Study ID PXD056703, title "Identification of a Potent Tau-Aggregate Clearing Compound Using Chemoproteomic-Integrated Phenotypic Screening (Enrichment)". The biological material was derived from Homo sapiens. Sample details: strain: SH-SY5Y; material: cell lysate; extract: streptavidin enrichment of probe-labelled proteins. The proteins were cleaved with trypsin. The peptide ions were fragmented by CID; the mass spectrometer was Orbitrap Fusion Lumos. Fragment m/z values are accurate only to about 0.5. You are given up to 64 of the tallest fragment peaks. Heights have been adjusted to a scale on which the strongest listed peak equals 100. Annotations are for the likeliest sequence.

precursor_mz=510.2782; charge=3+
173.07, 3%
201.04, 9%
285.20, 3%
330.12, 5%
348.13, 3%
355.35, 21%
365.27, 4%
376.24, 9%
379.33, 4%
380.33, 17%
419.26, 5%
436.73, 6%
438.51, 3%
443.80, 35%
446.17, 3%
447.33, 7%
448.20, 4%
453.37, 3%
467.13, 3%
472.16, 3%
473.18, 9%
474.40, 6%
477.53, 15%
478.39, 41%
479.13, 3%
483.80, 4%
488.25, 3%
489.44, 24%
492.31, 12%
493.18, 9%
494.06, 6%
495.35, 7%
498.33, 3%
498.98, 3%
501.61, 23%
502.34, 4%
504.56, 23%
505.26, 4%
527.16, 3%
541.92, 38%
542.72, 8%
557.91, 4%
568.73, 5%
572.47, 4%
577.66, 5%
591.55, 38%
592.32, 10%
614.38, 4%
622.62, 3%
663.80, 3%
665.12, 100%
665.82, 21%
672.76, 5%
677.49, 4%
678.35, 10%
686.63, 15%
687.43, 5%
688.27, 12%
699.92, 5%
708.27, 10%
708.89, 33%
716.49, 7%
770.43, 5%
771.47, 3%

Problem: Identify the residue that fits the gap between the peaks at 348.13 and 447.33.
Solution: Taking the difference yields 99.20, in agreement with valine (V), residue mass 99.07.

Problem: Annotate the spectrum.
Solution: 376.24 [y(1)] | 473.18 [y(2)] | 355.35 [y(4)++] | 477.53 [y(6)++] | 541.92 [y(7)++] | 591.55 [y(8)++] | 665.12 [y(9)++] | 443.80 [y(9)+++] | 708.27 [y(10)++] | 201.04 [b(2)] | 348.13 [b(3)] | 447.33 [b(4)] | 330.12 [b(3)-H2O] | 173.07 [a(2)] | 504.56 [parent-H2O+++]

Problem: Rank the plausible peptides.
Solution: ISFVEEDVHPK(tmt)
Chance of being right: 99%

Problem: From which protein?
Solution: Protein ELYS (AHCTF1, Q8WYP5), residues 1231 to 1241.

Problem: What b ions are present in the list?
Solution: b2, b3 and b4.